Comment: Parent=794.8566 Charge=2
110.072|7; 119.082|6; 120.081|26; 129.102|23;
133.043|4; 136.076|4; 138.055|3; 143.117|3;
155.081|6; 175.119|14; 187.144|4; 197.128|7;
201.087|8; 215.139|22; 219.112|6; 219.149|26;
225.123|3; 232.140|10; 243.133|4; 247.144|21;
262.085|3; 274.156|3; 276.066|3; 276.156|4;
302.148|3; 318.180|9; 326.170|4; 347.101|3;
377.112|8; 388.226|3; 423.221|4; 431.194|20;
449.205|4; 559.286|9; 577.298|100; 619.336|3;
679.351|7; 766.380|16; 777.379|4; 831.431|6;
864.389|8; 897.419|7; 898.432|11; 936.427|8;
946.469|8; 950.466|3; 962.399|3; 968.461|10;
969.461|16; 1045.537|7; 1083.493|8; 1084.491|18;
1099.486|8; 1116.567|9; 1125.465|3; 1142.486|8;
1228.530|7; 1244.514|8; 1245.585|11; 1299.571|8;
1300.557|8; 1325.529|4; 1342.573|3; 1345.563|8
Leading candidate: unassigned

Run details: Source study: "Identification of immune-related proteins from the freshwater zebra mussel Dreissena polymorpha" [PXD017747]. The sample originates from Dreissena polymorpha. Protease for the digest: trypsin. Instrument for these spectra: Q Exactive HF.